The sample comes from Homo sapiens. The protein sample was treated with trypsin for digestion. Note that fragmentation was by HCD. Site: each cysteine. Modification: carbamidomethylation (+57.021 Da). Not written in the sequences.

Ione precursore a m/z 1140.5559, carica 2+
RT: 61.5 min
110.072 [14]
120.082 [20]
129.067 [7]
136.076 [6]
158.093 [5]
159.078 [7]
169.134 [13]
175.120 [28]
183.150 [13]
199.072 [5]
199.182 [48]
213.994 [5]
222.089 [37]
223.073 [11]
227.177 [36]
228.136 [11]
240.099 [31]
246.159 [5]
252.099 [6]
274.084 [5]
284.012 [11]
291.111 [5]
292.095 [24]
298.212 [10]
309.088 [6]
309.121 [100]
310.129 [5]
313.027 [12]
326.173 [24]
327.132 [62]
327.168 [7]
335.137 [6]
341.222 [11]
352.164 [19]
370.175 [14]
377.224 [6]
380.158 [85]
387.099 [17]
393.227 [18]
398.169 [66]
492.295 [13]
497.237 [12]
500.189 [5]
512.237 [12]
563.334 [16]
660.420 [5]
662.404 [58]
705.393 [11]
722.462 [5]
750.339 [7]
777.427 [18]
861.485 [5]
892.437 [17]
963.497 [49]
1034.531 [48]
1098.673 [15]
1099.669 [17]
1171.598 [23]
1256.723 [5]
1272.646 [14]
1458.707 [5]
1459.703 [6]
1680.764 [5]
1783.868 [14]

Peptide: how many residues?
Residues: 22.

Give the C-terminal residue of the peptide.
It is arginine (R).

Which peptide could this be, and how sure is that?
(-17.03)-QQSAVPLDGETHAGEDVAVFAR (confidence 99%)

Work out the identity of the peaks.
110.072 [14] immonium H
120.082 [20] immonium F
129.067 [7] internal-AG
136.076 [6] none
158.093 [5] y1-17
159.078 [7] internal-SA
169.134 [13] none
175.120 [28] y1
183.150 [13] none
199.072 [5] none
199.182 [48] none
213.994 [5] none
222.089 [37] b2-18
223.073 [11] b2-17
227.177 [36] none
228.136 [11] none
240.099 [31] b2
246.159 [5] y2
252.099 [6] none
274.084 [5] none
284.012 [11] none
291.111 [5] none
292.095 [24] none
298.212 [10] none
309.088 [6] none
309.121 [100] b3-18
310.129 [5] none
313.027 [12] none
326.173 [24] internal-PLD
327.132 [62] b3
327.168 [7] none
335.137 [6] none
341.222 [11] none
352.164 [19] none
370.175 [14] a4
377.224 [6] none
380.158 [85] b4-18
387.099 [17] none
393.227 [18] y3
398.169 [66] b4
492.295 [13] y4
497.237 [12] b5
500.189 [5] none
512.237 [12] internal-PLDGE
563.334 [16] y5
660.420 [5] none
662.404 [58] y6
705.393 [11] none
722.462 [5] none
750.339 [7] none
777.427 [18] y7
861.485 [5] none
892.437 [17] y17(2+)
963.497 [49] y9
1034.531 [48] y10
1098.673 [15] none
1099.669 [17] none
1171.598 [23] y11
1256.723 [5] none
1272.646 [14] y12
1458.707 [5] y14
1459.703 [6] y14 13C
1680.764 [5] none
1783.868 [14] y17

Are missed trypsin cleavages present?
None.

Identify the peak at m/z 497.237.
The peak at m/z 497.237 is the ion b5, which here means the first 5 residues (QQSAV), charge 1+.